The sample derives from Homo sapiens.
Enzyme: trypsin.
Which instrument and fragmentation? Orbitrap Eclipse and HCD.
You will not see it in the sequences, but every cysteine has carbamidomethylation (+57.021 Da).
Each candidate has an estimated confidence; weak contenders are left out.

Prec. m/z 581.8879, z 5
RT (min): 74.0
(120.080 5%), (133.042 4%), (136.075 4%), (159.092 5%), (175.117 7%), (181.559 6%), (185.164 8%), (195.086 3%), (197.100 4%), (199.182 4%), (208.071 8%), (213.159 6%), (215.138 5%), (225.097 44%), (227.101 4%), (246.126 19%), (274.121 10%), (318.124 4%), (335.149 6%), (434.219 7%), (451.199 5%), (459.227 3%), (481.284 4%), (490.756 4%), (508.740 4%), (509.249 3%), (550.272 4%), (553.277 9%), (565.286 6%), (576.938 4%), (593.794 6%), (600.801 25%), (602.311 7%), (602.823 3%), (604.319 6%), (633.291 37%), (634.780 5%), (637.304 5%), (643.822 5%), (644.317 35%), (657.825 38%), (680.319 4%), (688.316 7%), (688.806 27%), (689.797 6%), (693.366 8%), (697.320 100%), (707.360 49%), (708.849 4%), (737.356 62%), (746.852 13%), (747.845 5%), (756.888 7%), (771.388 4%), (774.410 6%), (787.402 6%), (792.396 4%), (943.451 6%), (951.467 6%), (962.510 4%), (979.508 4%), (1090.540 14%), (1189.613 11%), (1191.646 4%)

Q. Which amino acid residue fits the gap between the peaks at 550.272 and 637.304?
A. Gap 87.032: serine (S), residue mass 87.032.

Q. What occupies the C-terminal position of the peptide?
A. Arginine, symbol R.

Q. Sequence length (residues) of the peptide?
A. 25 residues.

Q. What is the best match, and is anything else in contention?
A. SHPEVSIEHLGQVVQCSREEGLVCR, probability 99%

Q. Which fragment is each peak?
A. 133.042: immonium C(cam); 175.117: y1; 185.164: int LV-CO; 197.100: a2; 213.159: int LV; 225.097: b2; 227.101: int PE; 318.124: y2-NH3; 335.149: y2; 434.219: y3; 451.199: b4; 508.740: b9++; 550.272: b5; 553.277: y9++; 565.286: b10++; 593.794: b11++; 604.319: y5; 633.291: y10++; 637.304: b6; 657.825: b12++; 688.316: y11-H2O++; 688.806: y11-NH3++; 697.320: y11++; 707.360: b13++; 746.852: y12++; 756.888: b14++

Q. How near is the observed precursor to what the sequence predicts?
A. Theoretical m/z 581.8867; mass error +2.1 ppm.